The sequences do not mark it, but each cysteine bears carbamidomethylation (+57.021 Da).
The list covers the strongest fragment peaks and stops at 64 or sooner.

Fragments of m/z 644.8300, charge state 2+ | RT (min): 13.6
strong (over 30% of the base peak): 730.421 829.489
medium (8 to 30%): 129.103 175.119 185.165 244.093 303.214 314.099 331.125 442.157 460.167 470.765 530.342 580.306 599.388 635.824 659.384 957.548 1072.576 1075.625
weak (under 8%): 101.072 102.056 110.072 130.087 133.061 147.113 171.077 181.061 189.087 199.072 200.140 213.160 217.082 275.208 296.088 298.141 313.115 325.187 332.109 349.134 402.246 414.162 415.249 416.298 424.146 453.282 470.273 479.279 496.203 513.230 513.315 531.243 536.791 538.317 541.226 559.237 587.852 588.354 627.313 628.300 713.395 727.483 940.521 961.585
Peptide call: ESDQVAENIKR
Chance of being right: 0.99
Mods: none
Elemental formula: C52H89N17O21
Monoisotopic mass: 1287.6419 Da
Precursor error: +2.8 ppm
Stretches of unproven order: none
Fragment ions: imm. Q at 101.072; a1 at 102.056; y1 at 175.119; a2 at 189.087; b2-H2O at 199.072; b2 at 217.082; int(DQ) at 244.093; y2 at 303.214; int(SDQ-H2O) at 313.115; b3-H2O at 314.099; int(SDQ) at 331.125; b3 at 332.109; y7 2+ at 415.249; y3 at 416.298; b4-H2O at 442.157; b4 at 460.167; y8-H2O 2+ at 470.273; y8-NH3 2+ at 470.765; y8 2+ at 479.279; y4-NH3 at 513.315; y4 at 530.342; a5 at 531.243; y9 2+ at 536.791; b5-H2O at 541.226; b5 at 559.237; y10 2+ at 580.306; parent-H2O 2+ at 635.824; y5 at 659.384; y6-NH3 at 713.395; y6 at 730.421; y7 at 829.489; y8-NH3 at 940.521; y8 at 957.548; y9 at 1072.576
Looks chimeric with: IVNSFKPGAVKK (2+), giving y1 at 147.113; b2 at 213.160; y2 at 275.208; y6 at 599.388; y7 at 727.483; y9 at 961.585; y10 at 1075.625

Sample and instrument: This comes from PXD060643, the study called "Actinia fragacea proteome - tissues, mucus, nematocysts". The sample was taken from Actinia fragacea. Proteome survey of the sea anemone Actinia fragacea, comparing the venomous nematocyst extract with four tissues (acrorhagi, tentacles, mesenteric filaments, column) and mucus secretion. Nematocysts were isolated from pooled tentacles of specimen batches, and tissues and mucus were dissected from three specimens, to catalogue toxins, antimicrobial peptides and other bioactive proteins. Experimental condition: extract: SDT buffer protein extract, trypsin digest. Digested with trypsin. The measurements used Q Exactive HF as the mass spectrometer and HCD for fragmentation.